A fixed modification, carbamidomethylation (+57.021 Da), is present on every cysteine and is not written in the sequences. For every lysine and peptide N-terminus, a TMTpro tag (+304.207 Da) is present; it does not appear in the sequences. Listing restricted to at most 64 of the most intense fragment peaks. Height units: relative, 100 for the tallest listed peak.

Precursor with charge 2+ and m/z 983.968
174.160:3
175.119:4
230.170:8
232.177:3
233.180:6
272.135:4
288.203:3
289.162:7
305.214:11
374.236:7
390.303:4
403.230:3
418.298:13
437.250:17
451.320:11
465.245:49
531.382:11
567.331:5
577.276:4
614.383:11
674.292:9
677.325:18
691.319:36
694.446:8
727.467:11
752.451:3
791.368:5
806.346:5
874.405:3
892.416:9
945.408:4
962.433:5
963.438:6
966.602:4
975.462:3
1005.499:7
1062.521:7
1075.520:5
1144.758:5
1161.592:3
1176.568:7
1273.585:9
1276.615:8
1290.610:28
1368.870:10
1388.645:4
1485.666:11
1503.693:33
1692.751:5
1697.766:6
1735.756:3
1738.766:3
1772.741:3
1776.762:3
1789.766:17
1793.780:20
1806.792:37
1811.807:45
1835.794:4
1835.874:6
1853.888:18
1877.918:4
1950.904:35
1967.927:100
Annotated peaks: 272.135: y2-NH3+ | 289.162: y2+ | 305.214: whole tag | 437.250: a1+ | 465.245: b1+ | 674.292: y5-NH3+ | 677.325: b3+ | 691.319: y5+ | 791.368: b4+ | 806.346: y6+ | 874.405: b5-H2O+ | 892.416: b5+ | 945.408: y8-NH3+ | 962.433: y8+ | 975.462: precursor-NH3++ | 1005.499: b6+ | 1062.521: b7+ | 1075.520: y9+ | 1161.592: b8+ | 1176.568: y10+ | 1273.585: y11-NH3+ | 1276.615: b9+ | 1290.610: y11+ | 1485.666: y13-NH3+
Proposed sequence: CPDNTIGVDCLERN
Confidence: 99%
Theoretical neutral mass: 1965.9209 Da | Matched intensity: 36% | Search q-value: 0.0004 | Observed mass: 1965.921 Da

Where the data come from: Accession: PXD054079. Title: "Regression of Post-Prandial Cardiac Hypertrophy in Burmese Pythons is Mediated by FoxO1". The sample originates from Python bivittatus. Sample details: material: heart ventricle tissue; mixed: pooled feeding timepoints (TMT multiplex). The peptides come from proteins digested with trypsin. Which instrument? Q Exactive HF-X. Charge deconvolution was applied to those fragments whose charge was readable.